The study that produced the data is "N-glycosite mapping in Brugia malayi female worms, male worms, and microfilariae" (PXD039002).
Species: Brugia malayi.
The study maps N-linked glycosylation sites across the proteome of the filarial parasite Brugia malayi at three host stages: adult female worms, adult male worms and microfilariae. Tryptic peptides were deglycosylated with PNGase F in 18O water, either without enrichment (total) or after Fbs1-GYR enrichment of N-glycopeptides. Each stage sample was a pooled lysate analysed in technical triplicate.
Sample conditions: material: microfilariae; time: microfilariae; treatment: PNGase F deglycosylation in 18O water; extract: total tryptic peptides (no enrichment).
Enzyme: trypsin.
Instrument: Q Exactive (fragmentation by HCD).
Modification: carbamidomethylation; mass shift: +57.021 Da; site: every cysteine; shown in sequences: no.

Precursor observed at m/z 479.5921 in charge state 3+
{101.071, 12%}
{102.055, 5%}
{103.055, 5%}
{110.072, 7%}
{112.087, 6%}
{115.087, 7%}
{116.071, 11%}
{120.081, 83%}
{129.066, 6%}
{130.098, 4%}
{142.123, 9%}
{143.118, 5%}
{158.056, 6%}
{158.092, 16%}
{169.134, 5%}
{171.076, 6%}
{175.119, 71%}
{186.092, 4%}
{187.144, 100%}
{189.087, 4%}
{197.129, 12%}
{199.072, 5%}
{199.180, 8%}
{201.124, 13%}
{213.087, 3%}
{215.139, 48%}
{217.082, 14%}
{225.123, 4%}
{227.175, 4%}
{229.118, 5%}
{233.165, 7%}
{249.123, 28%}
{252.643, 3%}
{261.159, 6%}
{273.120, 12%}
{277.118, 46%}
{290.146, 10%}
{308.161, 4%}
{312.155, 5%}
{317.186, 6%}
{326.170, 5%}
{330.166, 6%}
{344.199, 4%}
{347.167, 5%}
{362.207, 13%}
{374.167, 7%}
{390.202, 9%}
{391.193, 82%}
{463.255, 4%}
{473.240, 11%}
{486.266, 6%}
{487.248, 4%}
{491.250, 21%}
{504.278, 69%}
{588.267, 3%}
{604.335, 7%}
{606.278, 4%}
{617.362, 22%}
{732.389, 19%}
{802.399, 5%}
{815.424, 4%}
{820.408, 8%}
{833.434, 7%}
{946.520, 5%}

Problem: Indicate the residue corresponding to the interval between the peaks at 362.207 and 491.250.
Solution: The step is 129.043; glutamate (E) has residue mass 129.043 and matches it.

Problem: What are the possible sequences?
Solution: TLFEITDLLTDR (very strong)

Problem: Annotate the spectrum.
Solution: 175.119 -> y(1), 290.146 -> y(2), 391.193 -> y(3), 504.278 -> y(4), 252.643 -> y(4)(2+), 617.362 -> y(5), 732.389 -> y(6), 833.434 -> y(7), 946.520 -> y(8), 215.139 -> b(2), 362.207 -> b(3), 491.250 -> b(4), 604.335 -> b(5), 820.408 -> b(7), 158.092 -> y(1)-NH3, 273.120 -> y(2)-NH3, 374.167 -> y(3)-NH3, 486.266 -> y(4)-H2O, 487.248 -> y(4)-NH3, 815.424 -> y(7)-H2O, 197.129 -> b(2)-H2O, 344.199 -> b(3)-H2O, 473.240 -> b(4)-H2O, 802.399 -> b(7)-H2O, 187.144 -> a(2), 463.255 -> a(4), 189.087 -> int(TD-CO), 199.072 -> int(TD-H2O), 199.180 -> int(LL-CO), 201.124 -> int(DL-CO), 217.082 -> int(TD), 227.175 -> int(LL), 229.118 -> int(DL), 233.165 -> int(LF-CO), 249.123 -> int(FE-CO), 261.159 -> int(LF), 277.118 -> int(FE), 312.155 -> int(ITD-H2O), 330.166 -> int(ITD), 390.202 -> int(LFE), 102.055 -> imm E, 112.087 -> imm R-NH3, 120.081 -> imm F

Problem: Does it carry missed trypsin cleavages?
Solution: No site was missed.